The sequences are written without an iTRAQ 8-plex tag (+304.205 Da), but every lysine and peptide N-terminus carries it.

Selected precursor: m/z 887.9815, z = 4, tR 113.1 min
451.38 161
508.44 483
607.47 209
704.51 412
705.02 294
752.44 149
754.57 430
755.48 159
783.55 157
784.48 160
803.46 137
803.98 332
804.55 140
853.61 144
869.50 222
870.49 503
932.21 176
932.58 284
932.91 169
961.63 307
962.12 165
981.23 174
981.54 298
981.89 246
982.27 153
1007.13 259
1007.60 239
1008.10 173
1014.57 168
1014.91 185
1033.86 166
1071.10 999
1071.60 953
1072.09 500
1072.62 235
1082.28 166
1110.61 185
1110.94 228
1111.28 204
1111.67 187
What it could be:
1. KYGGPPPDSVYSGVQPGIGTEVFVGK via the M+1 peak | moderate
2. KYGGPPPDSVYSGVQ[Deamidated]PGIGTEVFVGK | very low
Observed mass: 3547.897 Da (M+1 peak)
Interpreted peaks under the best match:
m/z 451.38: y1
m/z 508.44: y2
m/z 607.47: y3
m/z 754.57: y4
m/z 853.61: y5
m/z 704.51: y11^2
m/z 1014.57: b4
m/z 1111.67: b5
m/z 803.98: b10^2
m/z 1007.13: b14^2
m/z 1071.10: b15^2
m/z 755.48: y4+i

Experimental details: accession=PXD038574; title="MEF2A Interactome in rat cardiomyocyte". The sample was obtained from Rattus norvegicus. Sample conditions: strain: Sprague Dawley; material: primary neonatal cardiomyocytes; treatment: anti-Flag immunoprecipitation; medium: DMEM/F12 with 10% fetal bovine serum; mixed conditions: 3 Flag-MEF2A transfected and 3 non-transfected control IPs. The sample was digested using trypsin. Instrument used: Orbitrap Fusion. Fragmentation used: CID. Fragment tolerance: 0.5 m/z.